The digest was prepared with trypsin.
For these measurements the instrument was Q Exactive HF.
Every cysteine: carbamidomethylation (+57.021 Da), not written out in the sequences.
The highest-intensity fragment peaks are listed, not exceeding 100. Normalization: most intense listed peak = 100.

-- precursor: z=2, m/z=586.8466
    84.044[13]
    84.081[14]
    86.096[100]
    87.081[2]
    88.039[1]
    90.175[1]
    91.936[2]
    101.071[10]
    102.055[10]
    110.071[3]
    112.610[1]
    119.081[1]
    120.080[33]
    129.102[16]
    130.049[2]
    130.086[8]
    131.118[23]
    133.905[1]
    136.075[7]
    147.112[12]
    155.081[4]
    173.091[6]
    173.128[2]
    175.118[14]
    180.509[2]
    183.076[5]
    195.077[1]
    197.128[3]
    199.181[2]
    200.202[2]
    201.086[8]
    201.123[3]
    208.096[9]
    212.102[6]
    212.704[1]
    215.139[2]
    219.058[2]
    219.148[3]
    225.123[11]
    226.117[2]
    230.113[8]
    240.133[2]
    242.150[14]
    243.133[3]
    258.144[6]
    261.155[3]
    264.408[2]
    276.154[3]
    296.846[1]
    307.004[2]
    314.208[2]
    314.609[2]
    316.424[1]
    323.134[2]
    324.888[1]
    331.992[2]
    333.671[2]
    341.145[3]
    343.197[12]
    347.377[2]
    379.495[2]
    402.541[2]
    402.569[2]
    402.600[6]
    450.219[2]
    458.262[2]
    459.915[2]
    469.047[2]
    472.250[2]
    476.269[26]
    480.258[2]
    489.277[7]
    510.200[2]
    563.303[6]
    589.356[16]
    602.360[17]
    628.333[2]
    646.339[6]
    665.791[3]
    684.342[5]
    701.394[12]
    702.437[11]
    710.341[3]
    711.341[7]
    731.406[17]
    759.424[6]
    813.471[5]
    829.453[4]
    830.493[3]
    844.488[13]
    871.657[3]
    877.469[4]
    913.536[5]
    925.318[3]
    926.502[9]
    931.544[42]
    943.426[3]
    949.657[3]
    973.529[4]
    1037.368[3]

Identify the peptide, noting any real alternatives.
- LQTQLISLEK	firm, 99%

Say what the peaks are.
147.112 y1, 276.154 y2, 476.269 y4, 589.356 y5, 702.437 y6, 830.493 y7, 931.544 y8, 242.150 b2, 343.197 b3, 129.102 y1-18, 130.086 y1-17, 258.144 y2-18, 458.262 y4-18, 813.471 y7-17, 913.536 y8-18, 225.123 b2-17, 314.208 int(LIS), 84.044 immonium E-18, 84.081 immonium K-17, 86.096 immonium L/I, 101.071 immonium Q, 102.055 immonium E
Likely also present: EAELELSNLR (2+), giving 175.118 y1, 201.086 b2, 489.277 y4, 602.360 y5, 731.406 y6, 844.488 y7, 973.529 y8